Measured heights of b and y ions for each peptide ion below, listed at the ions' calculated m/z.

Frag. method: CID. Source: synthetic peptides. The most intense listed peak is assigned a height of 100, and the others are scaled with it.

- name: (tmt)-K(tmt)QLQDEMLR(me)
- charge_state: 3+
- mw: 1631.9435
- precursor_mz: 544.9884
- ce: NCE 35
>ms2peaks
[536.33]=100 <b5++>
[666.37]=62 <b7++>
[600.85]=61 <b6++>
[722.92]=46 <b8++>
[562.30]=24 <y4>
[523.77]=18 <y8++>
[358.25]=16 <b2++>
[478.82]=15 <b4++>
[189.13]=14 <y1>
[433.26]=12 <y3>
[414.79]=11 <b3++>
[587.43]=11 <b1>
[294.22]=8 <b1++>
[677.33]=7 <y5>
[805.39]=7 <y6>
[918.47]=6 <y7>
[302.22]=5 <y2>
[459.74]=2 <y7++>
[715.49]=2 <b2>
[1046.53]=2 <y8>

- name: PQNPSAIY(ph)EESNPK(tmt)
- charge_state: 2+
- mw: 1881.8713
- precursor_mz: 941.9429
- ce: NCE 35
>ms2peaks
[473.33]=100 <y2>
[893.42]=73 <y13++>
[1175.52]=66 <y7>
[932.49]=59 <y6>
[1543.72]=45 <y11>
[1410.56]=33 <b12>
[1288.60]=28 <y8>
[772.37]=25 <y11++>
[340.16]=24 <b3>
[674.40]=24 <y4>
[1359.64]=22 <y9>
[803.45]=20 <y5>
[376.28]=18 <y1>
[708.37]=18 <b7>
[587.37]=15 <y3>
[829.39]=13 <y12++>
[595.28]=11 <b6>
[1446.67]=10 <y10>
[1209.48]=9 <b10>
[680.32]=8 <y9++>
[1657.77]=7 <y12>
[588.26]=6 <y7++>
[723.84]=6 <y10++>
[1080.44]=6 <b9>
[1296.51]=6 <b11>
[437.21]=4 <b4>
[951.40]=4 <b8>
[524.25]=3 <b5>
[1507.61]=1 <b13>

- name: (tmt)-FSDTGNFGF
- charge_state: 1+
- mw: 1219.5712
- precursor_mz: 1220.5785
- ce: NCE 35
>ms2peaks
[998.48]=100 <b7>
[579.30]=97 <b3>
[851.41]=84 <b6>
[1055.50]=67 <b8>
[680.35]=18 <b4>
[737.37]=17 <b5>
[464.27]=11 <b2>
[377.24]=9 <b1>
[844.35]=2 <y8>
[642.29]=1 <y6>

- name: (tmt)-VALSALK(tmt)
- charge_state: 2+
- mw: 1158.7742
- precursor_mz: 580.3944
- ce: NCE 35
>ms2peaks
[831.55]=100 <y6>
[647.43]=88 <y4>
[513.36]=64 <b3>
[400.28]=59 <b2>
[329.24]=57 <b1>
[376.28]=48 <y1>
[760.51]=48 <y5>
[489.36]=37 <y2>
[560.40]=32 <y3>
[600.39]=27 <b4>
[671.43]=25 <b5>
[784.51]=25 <b6>
[416.28]=2 <y6++>

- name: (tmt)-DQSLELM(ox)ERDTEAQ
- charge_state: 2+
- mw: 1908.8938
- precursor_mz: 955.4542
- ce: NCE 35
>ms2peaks
[882.42]=100 <b13++>
[915.50]=95 <b6>
[846.90]=82 <b12++>
[731.86]=81 <b10++>
[802.41]=60 <b5>
[345.20]=39 <b1>
[719.33]=28 <y6>
[1108.49]=23 <y9>
[673.37]=18 <b4>
[1565.71]=18 <y13>
[848.37]=14 <y7>
[1191.58]=14 <b8>
[473.26]=12 <b2>
[560.29]=11 <b3>
[782.38]=11 <b11++>
[1062.53]=11 <b7>
[674.34]=9 <b9++>
[1237.54]=9 <y10>
[995.41]=7 <y8>
[1350.62]=5 <y11>
[1437.65]=5 <y12>
[1692.79]=4 <b12>
[783.36]=2 <y13++>
[1462.70]=2 <b10>
[1563.75]=2 <b11>

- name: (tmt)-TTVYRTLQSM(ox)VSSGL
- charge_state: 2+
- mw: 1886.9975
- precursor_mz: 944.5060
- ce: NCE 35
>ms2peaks
[878.96]=100 <b14++>
[806.93]=77 <b12++>
[763.42]=69 <b11++>
[850.50]=67 <b5>
[713.88]=62 <b10++>
[1192.69]=40 <b8>
[1064.63]=24 <b7>
[640.36]=15 <b9++>
[694.40]=15 <b4>
[531.33]=14 <b3>
[1194.61]=14 <y11>
[596.85]=12 <b8++>
[696.32]=10 <y7>
[1357.68]=10 <y12>
[331.22]=9 <b1>
[1279.72]=9 <b9>
[432.27]=8 <b2>
[1557.79]=8 <y14>
[462.26]=6 <y5>
[532.82]=6 <b7++>
[779.40]=5 <y14++>
[824.38]=5 <y8>
[363.19]=4 <y4>
[597.81]=4 <y11++>
[728.88]=4 <y13++>
[951.55]=4 <b6>
[1426.76]=4 <b10>
[609.29]=2 <y6>
[1038.51]=2 <y10>
[1456.75]=2 <y13>
[1525.82]=2 <b11>